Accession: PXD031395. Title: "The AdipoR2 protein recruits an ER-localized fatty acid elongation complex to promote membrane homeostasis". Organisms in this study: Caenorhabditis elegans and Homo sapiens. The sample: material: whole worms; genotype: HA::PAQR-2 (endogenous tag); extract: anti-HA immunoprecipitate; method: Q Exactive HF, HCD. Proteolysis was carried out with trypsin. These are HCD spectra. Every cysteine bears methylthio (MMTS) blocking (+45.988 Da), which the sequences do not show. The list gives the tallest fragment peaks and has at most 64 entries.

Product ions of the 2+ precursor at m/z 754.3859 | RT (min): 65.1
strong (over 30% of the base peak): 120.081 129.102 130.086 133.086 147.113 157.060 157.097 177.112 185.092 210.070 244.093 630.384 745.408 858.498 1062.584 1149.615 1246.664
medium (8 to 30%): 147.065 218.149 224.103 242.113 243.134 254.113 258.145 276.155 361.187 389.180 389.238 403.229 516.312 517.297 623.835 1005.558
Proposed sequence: SSSPSGFLDLQLEK
Estimated confidence: 0.99
Other possibilities: -
Modified residues: none | Formula: C66H106N16O24 | Share of listed intensity explained: 72% | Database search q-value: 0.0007 | Organism: Caenorhabditis elegans | Precursor neutral mass: 1506.757 Da | Residues whose order the peaks leave open: none
Explained peaks: y10 = 1149.62; y9 = 1062.58; SP internal = 185.09; y1 = 147.11; y7 = 858.50; y6 = 745.41; b2-H2O = 157.06; SP-CO internal = 157.10; imm(F) = 120.08; y1-H2O = 129.10; b3-H2O = 244.09; y11 = 1246.66; y5 = 630.38; y1-NH3 = 130.09; y2-H2O = 258.15; PSGF internal = 389.18; y4 = 517.30; y11++ = 623.84; y8 = 1005.56; y3 = 389.24; PSG-H2O internal = 224.10; y2 = 276.16; LE internal = 243.13; PSG internal = 242.11